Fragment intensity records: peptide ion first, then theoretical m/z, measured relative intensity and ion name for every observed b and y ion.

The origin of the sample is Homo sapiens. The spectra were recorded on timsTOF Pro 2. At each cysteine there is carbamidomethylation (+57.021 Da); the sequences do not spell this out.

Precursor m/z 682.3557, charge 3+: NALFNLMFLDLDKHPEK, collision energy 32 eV
299.171 = 860 (b3)
373.208 = 999 (y3)
446.240 = 474 (b4)
510.267 = 561 (y4)
621.330 = 855 (y10++)
638.362 = 469 (y5)
686.850 = 602 (y11++)
800.414 = 592 (y13++)
866.473 = 304 (y7)
873.948 = 798 (y14++)
930.490 = 546 (y15++)
981.500 = 46 (y8)
1094.584 = 149 (y9)
1372.693 = 288 (y11)

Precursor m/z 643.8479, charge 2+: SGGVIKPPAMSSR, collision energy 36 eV
301.151 = 278 (b4)
414.235 = 201 (b5)
480.223 = 248 (y4)
542.330 = 74 (b6)
551.261 = 87 (y5)
648.313 = 183 (y6)
745.366 = 999 (y7)
873.461 = 319 (y8)
986.545 = 280 (y9)

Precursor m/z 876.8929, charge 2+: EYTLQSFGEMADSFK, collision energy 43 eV
293.113 = 652 (b2)
381.213 = 731 (y3)
394.161 = 695 (b3)
496.240 = 963 (y4)
567.277 = 775 (y5)
635.304 = 304 (b5)
698.318 = 984 (y6)
722.336 = 680 (b6)
827.360 = 478 (y7)
869.404 = 680 (b7)
884.382 = 999 (y8)
1031.450 = 724 (y9)
1055.468 = 434 (b9)
1118.482 = 825 (y10)
1246.541 = 622 (y11)

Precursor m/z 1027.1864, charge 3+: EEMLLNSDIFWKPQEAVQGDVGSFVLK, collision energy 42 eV
390.133 = 425 (b3)
503.217 = 437 (b4)
506.334 = 406 (y4)
525.285 = 618 (y10++)
593.366 = 699 (y5)
616.301 = 599 (b5)
730.344 = 687 (b6)
749.456 = 593 (y7)
753.869 = 506 (b12++)
787.415 = 524 (y15++)
851.462 = 575 (y16++)
921.504 = 612 (y9)
944.502 = 500 (y17++)
966.464 = 575 (b16++)
1015.998 = 999 (b17++)
1018.036 = 693 (y18++)
1045.487 = 680 (b9)
1049.563 = 256 (y10)
1074.578 = 580 (y19++)
1108.538 = 506 (b19++)
1132.092 = 487 (y20++)
1148.631 = 568 (y11)
1175.608 = 468 (y21++)
1219.668 = 556 (y12)
1232.629 = 618 (y22++)
1289.171 = 368 (y23++)
1378.635 = 693 (b11)

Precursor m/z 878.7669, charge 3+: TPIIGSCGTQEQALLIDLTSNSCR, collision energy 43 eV
312.192 = 627 (b3)
422.182 = 663 (y3)
425.276 = 377 (b4)
482.297 = 554 (b5)
536.225 = 413 (y4)
569.329 = 377 (b6)
623.257 = 736 (y5)
724.304 = 481 (y6)
729.360 = 999 (b7)
786.381 = 636 (b8)
810.406 = 327 (y14++)
837.388 = 431 (y7)
887.429 = 691 (b9)
952.415 = 949 (y8)
953.470 = 41 (y17++)
1015.488 = 513 (b10)
1065.499 = 745 (y9)
1144.530 = 350 (b11)
1178.583 = 372 (y10)
1291.667 = 282 (y11)
1343.626 = 400 (b13)
1362.705 = 304 (y12)

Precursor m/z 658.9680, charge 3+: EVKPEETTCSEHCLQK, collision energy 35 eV
275.171 = 334 (y2)
343.176 = 341 (y5++)
388.255 = 157 (y3)
451.213 = 322 (y7++)
531.229 = 249 (y8++)
548.286 = 139 (y4)
581.258 = 110 (b10++)
632.276 = 360 (y10++)
685.345 = 343 (y5)
696.798 = 783 (y11++)
712.351 = 195 (b6)
714.309 = 315 (b12++)
761.319 = 592 (y12++)
794.324 = 329 (b13++)
809.845 = 999 (y13++)
813.399 = 169 (b7)
814.388 = 322 (y6)
850.866 = 322 (b14++)
873.893 = 590 (y14++)
901.420 = 386 (y7)
914.447 = 205 (b8)
914.896 = 179 (b15++)
923.427 = 442 (y15++)
1061.450 = 451 (y8)
1162.498 = 71 (y9)
1263.546 = 45 (y10)
1290.552 = 118 (b11)
1392.588 = 153 (y11)
1521.631 = 136 (y12)

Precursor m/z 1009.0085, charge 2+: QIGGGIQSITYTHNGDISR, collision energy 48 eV
547.283 = 458 (y5)
654.357 = 999 (b7)
798.385 = 866 (y7)
899.433 = 549 (y8)
1062.496 = 716 (y9)
1163.544 = 375 (y10)

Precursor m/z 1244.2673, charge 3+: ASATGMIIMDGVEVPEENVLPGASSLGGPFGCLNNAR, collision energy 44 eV
553.264 = 831 (y10++)
632.307 = 460 (b7)
745.391 = 321 (b8)
804.378 = 178 (y7)
837.904 = 999 (y17++)
894.447 = 549 (y18++)
1105.521 = 148 (y10)
1147.549 = 267 (b12)
1178.571 = 485 (y23++)
1276.591 = 381 (b13)
1375.660 = 673 (b14)

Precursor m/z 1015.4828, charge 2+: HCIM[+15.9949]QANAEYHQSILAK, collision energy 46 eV
411.181 = 999 (b3)
558.216 = 237 (b4)
659.409 = 482 (y6)
942.392 = 639 (b8)
1071.435 = 666 (b9)
1159.611 = 166 (y10)

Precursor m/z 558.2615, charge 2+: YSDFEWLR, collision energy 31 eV
288.203 = 410 (y2)
474.282 = 363 (y3)
603.325 = 581 (y4)
750.393 = 619 (y5)
865.420 = 346 (y6)
952.452 = 999 (y7)

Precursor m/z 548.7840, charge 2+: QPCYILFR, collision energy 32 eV
322.187 = 296 (y2)
435.271 = 999 (y3)
548.355 = 367 (y4)
549.213 = 129 (b4)
711.419 = 907 (y5)
871.449 = 588 (y6)
968.502 = 105 (y7)

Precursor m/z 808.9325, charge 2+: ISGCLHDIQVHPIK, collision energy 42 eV
357.250 = 808 (y3)
494.309 = 999 (y4)
593.377 = 631 (y5)
668.318 = 602 (b6)
721.436 = 617 (y6)
783.345 = 298 (b7)
834.520 = 439 (y7)
896.429 = 567 (b8)
949.547 = 326 (y8)
1024.488 = 135 (b9)
1086.605 = 638 (y9)
1123.556 = 496 (b10)
1199.690 = 92 (y10)
1260.615 = 489 (b11)

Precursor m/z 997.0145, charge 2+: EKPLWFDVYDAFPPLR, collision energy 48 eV
258.145 = 556 (b2)
385.256 = 515 (y3)
468.282 = 457 (b4)
482.309 = 737 (y4)
629.377 = 371 (y5)
654.361 = 999 (b5)
700.414 = 393 (y6)
801.429 = 466 (b6)
815.441 = 380 (y7)
916.456 = 832 (b7)
978.504 = 475 (y8)
1015.525 = 353 (b8)
1077.573 = 520 (y9)
1192.600 = 425 (y10)
1293.615 = 583 (b10)
1339.668 = 41 (y11)
1525.747 = 226 (y12)

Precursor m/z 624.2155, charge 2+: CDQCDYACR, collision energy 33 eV
335.150 = 644 (y2)
406.187 = 335 (y3)
569.250 = 999 (y4)
684.277 = 477 (y5)
844.308 = 603 (y6)
972.366 = 360 (y7)
1073.312 = 406 (b8)
1087.393 = 218 (y8)